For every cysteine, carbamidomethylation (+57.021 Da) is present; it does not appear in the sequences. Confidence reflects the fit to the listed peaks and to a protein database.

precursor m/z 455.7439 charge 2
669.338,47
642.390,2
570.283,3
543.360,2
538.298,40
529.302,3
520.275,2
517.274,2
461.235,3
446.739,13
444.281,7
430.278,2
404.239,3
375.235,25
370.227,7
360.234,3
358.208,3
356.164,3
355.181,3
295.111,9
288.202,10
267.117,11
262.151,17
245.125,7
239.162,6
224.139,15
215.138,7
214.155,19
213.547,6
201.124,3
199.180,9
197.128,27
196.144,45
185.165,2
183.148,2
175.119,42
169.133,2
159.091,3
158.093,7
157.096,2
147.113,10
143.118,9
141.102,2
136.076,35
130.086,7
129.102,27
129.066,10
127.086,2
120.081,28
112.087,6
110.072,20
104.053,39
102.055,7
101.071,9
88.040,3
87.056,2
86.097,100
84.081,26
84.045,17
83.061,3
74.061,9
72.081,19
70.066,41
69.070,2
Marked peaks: 175.119 (y1); 262.151 (y2); 375.235 (y3); 538.298 (y4); 669.338 (y5); 158.093 (y1-NH3); 245.125 (y2-NH3); 358.208 (y3-NH3); 224.139 (b2-H2O); 355.181 (b3-H2O); 356.164 (b3-NH3); 101.071 (a1); 214.155 (a2); 446.739 (precursor-H2O 2+); 201.124 (internal LS); 267.117 (internal MY-CO); 295.111 (internal MY); 84.045 (imm Q-NH3); 86.097 (imm L/I); 104.053 (imm M); 112.087 (imm R-NH3); 136.076 (imm Y)
Best hit: QIMYLSR (high, 99%)
Molecular formula: C40H67N11O11S
Error: -1.1 ppm
Cleavages seen: 5 of 6
Measured neutral mass: 909.473 Da
Residues whose order the peaks leave open: Q1-I2

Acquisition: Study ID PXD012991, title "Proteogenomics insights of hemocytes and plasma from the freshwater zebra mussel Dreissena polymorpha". Organism of origin: Dreissena polymorpha. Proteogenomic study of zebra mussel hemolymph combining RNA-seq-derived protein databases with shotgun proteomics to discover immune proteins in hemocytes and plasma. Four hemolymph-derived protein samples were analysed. Proteolysis was carried out with trypsin. Instrument of acquisition: Q Exactive.